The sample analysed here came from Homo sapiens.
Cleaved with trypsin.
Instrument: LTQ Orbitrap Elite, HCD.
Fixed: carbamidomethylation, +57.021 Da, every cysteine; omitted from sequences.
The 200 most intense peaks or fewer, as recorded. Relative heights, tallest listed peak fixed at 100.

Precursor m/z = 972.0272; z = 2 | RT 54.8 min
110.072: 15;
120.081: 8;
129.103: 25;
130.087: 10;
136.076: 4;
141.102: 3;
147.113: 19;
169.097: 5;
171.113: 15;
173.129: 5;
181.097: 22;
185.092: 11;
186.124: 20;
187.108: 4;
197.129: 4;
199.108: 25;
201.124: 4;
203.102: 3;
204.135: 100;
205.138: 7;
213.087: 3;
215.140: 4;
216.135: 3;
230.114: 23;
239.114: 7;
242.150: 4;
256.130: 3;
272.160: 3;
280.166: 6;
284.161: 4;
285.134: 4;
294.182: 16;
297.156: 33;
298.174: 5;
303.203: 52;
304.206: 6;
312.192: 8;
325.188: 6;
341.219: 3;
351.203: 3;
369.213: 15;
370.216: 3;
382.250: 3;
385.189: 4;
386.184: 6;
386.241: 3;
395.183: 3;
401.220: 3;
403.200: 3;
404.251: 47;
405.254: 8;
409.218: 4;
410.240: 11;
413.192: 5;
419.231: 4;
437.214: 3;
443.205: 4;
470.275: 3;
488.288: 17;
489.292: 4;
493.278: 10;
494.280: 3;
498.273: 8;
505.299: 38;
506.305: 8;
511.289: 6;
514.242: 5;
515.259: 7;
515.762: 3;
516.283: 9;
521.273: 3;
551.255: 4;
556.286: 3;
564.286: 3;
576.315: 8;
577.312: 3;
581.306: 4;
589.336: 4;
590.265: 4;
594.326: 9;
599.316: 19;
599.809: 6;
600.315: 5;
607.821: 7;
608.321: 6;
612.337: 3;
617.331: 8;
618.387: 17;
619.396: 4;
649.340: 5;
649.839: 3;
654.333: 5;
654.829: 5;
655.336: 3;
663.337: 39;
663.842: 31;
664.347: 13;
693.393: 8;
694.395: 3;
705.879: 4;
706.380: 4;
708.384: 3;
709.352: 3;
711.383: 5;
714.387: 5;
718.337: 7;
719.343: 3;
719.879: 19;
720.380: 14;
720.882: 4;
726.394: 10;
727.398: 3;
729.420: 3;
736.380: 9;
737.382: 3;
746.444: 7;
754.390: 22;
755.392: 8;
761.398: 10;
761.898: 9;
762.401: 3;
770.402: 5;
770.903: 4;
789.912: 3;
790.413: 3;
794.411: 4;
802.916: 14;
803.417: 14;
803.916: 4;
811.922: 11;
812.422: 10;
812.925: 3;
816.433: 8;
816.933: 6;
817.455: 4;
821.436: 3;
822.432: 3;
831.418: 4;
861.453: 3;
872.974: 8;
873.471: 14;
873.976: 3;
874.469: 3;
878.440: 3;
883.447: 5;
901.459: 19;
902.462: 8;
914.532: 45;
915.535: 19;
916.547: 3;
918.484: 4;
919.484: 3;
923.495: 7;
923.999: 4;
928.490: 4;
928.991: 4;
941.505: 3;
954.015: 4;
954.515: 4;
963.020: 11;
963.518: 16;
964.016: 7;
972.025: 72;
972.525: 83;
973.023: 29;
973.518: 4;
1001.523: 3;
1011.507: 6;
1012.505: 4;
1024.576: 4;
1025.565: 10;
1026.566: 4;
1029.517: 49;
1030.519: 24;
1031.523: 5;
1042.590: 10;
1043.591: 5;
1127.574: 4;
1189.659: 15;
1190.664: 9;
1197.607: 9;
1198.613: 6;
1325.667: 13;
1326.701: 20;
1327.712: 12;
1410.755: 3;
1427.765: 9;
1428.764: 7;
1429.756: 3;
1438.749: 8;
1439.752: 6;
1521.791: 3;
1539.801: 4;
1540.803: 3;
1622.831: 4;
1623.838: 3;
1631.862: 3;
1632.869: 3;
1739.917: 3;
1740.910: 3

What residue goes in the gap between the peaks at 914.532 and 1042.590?
Subtraction gives 128.058, which matches the residue mass of glutamine (Q) (128.059).

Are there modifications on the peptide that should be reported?
No reportable modification.

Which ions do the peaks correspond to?
ion	m/z
y1 +K	147.11
y2 +G	204.14
y3 +V	303.20
y4 +T	404.25
y5 +T	505.30
y6 +L	618.39
y7 +Q	746.44
y9 +PA	914.53
y10 +Q	1042.59
y11 +F	1189.66
y13 +TH	1427.77
y13^2	714.39
y15 +GF	1631.86
y15^2	816.43
y16^2 +L	872.97
y17^2 +T	923.50
b2 +PT	199.11
b3 +L	312.19
b4 +G	369.21
b5 +F	516.28
b6 +T	617.33
b7 +H	754.39
b8 +F	901.46
b9 +Q	1029.52
b9^2	515.26
b11 +PA	1197.61
b12 +Q	1325.67
b12^2	663.34
b13 +L	1438.75
b13^2	719.88
b14 +T	1539.80
b14^2	770.40
b16 +TV	1739.92
y1-H2O	129.10
y1-NH3	130.09
y2-H2O	186.12
y2-NH3	187.11
y4-H2O	386.24
y7-NH3	729.42
y10-H2O	1024.58
y10-NH3	1025.57
y13-NH3^2	705.88
b2-H2O	181.10
b3-H2O	294.18
b4-H2O	351.20
b5-H2O	498.27
b7-H2O	736.38
b8-H2O	883.45
b9-H2O	1011.51
b12-H2O^2	654.33
b14-H2O	1521.79
b14-H2O^2	761.40
b15-H2O	1622.83
b15-H2O^2	811.92
b16-H2O^2	861.45
a2	171.11
a4	341.22
a5	488.29
a6	589.34
a7	726.39
a9	1001.52
a13	1410.76
precursor-H2O^2	963.02
precursor-NH3^2	963.52
precursor^2	972.03
internal PA-CO	141.10
internal PA	169.10
internal TV-CO	173.13
internal TT-H2O	185.09
internal TL-H2O	197.13
internal TV	201.12
internal TT	203.10
internal TL	215.14
internal TH	239.11
internal QL	242.15
internal TLG	272.16
internal HF	285.13
internal QPA	297.16
internal FTH	386.18
internal PAQL	410.24
internal HFQ	413.19
internal TLGF	419.23
internal GFTH	443.21
internal PAQLT	511.29
internal THFQ	514.24
internal PAQLTT	612.34
imm(H)	110.07
imm(F)	120.08
y2 iso1	205.14
y3 iso1	304.21
b4 iso1	370.22
y4 iso1	405.25
a5 iso1	489.29
y5 iso1	506.31
b9^2 iso1	515.76
b12-H2O^2 iso1	654.83
b12-H2O^2 iso2	655.34
b12^2 iso1	663.84
b12^2 iso2	664.35
y13-NH3^2 iso1	706.38
b13^2 iso1	720.38
b13^2 iso2	720.88
a7 iso1	727.40
b7-H2O iso1	737.38
b7 iso1	755.39
b14-H2O^2 iso1	761.90
b14-H2O^2 iso2	762.40
b14^2 iso1	770.90
b15-H2O^2 iso1	812.42
b15-H2O^2 iso2	812.93
y15^2 iso1	816.93
y16^2 iso1	873.47
y16^2 iso2	873.98
b8 iso1	902.46
y9 iso1	915.54
y9 iso2	916.55
y17^2 iso1	924.00
precursor-NH3^2 iso1	964.02
precursor^2 iso1	972.53
precursor^2 iso2	973.02
precursor^2 iso3	973.52
b9-H2O iso1	1012.51
y10-NH3 iso1	1026.57
b9 iso1	1030.52
b9 iso2	1031.52
y10 iso1	1043.59
y11 iso1	1190.66
b11 iso1	1198.61
y13 iso1	1428.76
y13 iso2	1429.76
b13 iso1	1439.75
b14 iso1	1540.80
b15-H2O iso1	1623.84
y15 iso1	1632.87
b16 iso1	1740.91

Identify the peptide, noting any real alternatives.
PTLGFTHFQPAQLTTVGK (0.99)